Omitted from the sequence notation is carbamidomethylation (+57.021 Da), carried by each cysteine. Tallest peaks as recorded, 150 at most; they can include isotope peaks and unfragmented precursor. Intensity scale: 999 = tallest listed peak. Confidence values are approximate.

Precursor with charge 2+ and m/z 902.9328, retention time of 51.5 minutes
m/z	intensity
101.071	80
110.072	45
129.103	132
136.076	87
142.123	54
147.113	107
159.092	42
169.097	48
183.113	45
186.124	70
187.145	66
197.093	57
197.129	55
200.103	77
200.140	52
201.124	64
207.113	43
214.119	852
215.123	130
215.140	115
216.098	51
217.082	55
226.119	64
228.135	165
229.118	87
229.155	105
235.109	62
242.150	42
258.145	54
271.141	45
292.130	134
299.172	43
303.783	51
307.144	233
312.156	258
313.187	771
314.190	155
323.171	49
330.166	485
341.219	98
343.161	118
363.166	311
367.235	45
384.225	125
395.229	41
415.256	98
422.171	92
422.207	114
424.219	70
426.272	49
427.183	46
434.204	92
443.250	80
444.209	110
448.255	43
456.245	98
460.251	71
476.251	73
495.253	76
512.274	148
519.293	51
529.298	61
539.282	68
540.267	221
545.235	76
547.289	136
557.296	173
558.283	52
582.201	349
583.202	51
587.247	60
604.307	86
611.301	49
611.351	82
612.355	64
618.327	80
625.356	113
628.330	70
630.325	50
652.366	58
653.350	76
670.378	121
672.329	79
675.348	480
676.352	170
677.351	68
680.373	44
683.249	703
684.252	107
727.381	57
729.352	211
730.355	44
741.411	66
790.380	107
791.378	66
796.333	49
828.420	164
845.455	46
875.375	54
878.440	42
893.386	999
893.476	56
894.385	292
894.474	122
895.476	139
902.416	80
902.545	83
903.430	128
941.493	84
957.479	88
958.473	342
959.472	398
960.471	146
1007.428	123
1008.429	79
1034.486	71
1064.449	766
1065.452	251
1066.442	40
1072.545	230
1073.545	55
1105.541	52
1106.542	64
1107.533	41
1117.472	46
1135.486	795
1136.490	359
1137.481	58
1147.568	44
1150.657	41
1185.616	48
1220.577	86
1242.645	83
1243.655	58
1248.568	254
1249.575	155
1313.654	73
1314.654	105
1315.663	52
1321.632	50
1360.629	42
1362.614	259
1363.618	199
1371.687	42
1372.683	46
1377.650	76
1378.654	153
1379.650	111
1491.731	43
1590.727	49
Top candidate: LTDLNLAGNPITCDCK
Reliability: 99%
Modifications: only the fixed ones
Theoretical neutral mass: 1803.8495 Da
Error: +0.8 ppm
Explained intensity: 50%
Cleavages seen: 14 of 15
Protein: Adhesion G protein-coupled receptor B2-like isoform X1 (LOC116303512, A0A6P8IPX3)
Protein positions: 84-99
Marked peaks: 129.103 = y1-H2O | 147.113 = y1 | 187.145 = a2 | 197.129 = b2-H2O | 200.140 = int. LN-CO | 201.124 = int. DL-CO | 215.140 = b2 | 217.082 = int. TD | 228.135 = int. LN | 229.118 = int. DL | 242.150 = int. LAG | 299.172 = int. NLA | 307.144 = y2 | 312.156 = b3-H2O | 330.166 = b3 | 341.219 = int. LNL | 343.161 = int. DLN | 415.256 = a4 | 422.171 = y3 | 443.250 = b4 | 444.209 = int. TDLN | 456.245 = int. DLNL | 529.298 = a5 | 539.282 = b5-H2O | 540.267 = b5-NH3 | 557.296 = b5 | 582.201 = y4 | 583.202 = y4 iso1 | 587.247 = int. PITCD | 652.366 = b6-H2O | 653.350 = b6-NH3 | 670.378 = b6 | 683.249 = y5 | 684.252 = y5 iso1 | 729.352 = y13-H2O(2+) | 741.411 = b7 | 796.333 = y6 | 875.375 = y7-H2O | 893.386 = y7 | 894.385 = y7 iso1 | 894.474 = b9-H2O | 895.476 = b9-H2O iso1 | 1007.428 = y8 | 1008.429 = y8 iso1 | 1064.449 = y9 | 1065.452 = y9 iso1 | 1117.472 = y10-H2O | 1135.486 = y10 | 1136.490 = y10 iso1 | 1248.568 = y11 | 1249.575 = y11 iso1 | 1362.614 = y12 | 1363.618 = y12 iso1 | 1590.727 = y14

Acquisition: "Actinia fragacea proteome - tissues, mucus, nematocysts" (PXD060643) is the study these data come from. The sample was sourced from Actinia fragacea. Recorded for this sample: extract: SDT buffer protein extract, trypsin digest. Peptides were generated by digestion with trypsin. Run on Q Exactive HF, fragmented with HCD.